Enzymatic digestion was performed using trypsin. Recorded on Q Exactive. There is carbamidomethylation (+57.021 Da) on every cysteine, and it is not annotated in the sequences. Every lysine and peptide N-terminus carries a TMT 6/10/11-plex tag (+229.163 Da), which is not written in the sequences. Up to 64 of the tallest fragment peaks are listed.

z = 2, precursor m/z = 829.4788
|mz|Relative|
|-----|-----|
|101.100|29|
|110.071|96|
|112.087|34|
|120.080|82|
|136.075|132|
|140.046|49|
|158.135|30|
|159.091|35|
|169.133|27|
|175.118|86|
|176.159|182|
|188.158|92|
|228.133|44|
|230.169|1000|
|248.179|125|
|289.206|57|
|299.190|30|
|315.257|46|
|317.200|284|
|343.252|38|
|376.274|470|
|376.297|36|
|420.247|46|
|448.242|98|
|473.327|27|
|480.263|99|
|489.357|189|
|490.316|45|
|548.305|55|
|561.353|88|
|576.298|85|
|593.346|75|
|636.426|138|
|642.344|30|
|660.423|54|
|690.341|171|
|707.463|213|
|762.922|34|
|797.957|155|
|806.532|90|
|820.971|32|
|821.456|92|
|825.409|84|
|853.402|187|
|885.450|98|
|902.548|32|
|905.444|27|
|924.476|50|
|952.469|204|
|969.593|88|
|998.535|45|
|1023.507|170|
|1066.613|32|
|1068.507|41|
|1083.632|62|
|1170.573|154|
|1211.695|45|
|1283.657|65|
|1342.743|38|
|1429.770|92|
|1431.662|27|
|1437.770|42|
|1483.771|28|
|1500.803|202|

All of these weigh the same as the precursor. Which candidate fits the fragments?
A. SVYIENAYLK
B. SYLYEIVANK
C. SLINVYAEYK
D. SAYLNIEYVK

Option B, SYLYEIVANK. Counting the matched b and y ions gives 4 for A, 10 for B, 2 for C and 2 for D.

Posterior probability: 99%
Peak assignments:
376.27 y1+ +K
490.32 y2+ +N
561.35 y3+ +A
660.42 y4+ +V
902.55 y6+ +EI
317.20 b1+ +S
480.26 b2+ +Y
593.35 b3+ +L
885.45 b5+ +YE
998.54 b6+ +I
289.21 a1+
820.97 p-NH3++
136.08 imm(Y)
230.17 intact tag